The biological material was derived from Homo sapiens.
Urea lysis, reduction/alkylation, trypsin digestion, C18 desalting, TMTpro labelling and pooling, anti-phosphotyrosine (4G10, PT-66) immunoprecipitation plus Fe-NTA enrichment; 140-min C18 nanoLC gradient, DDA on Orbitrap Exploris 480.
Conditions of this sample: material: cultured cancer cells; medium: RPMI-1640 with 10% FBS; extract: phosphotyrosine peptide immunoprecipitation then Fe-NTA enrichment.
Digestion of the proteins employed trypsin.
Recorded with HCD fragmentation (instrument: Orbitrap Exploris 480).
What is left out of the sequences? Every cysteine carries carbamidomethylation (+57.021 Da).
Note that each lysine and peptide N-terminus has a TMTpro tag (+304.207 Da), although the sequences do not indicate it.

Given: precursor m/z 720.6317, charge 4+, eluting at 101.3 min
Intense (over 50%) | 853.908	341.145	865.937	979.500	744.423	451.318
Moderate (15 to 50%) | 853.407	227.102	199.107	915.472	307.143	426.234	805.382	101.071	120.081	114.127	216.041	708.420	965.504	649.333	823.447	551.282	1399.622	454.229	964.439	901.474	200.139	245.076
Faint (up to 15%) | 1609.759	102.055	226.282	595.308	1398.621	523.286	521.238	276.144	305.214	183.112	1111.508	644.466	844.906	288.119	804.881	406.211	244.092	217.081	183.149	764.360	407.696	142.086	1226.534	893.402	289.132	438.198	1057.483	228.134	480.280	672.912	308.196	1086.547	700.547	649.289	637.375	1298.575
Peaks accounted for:
mz,ion
451.318,y1
708.420,y3
823.447,y4
644.466,b3
637.375,b8^2
744.423,b10^2
865.937,b11^2
915.472,b12^2
979.500,b13^2
1086.547,b15^2
101.071,imm. Q
102.055,imm. E
216.041,imm. Y(ph)
305.214,whole tag
Hits:
1. LLLSEEQRVDY(+79.97)VQVDEQK (very high)
Formula: C111[13C]14H206N27[15N]4O43P | Theoretical neutral mass: 2878.4975 Da | Backbone bonds with an ion: 9 of 17 | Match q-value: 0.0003 | From protein: GRB2-associated-binding protein 3 (GAB3, Q8WWW8) | Stretches of unproven order: L1-L3, S4-R8, V9-D10, E16-Q17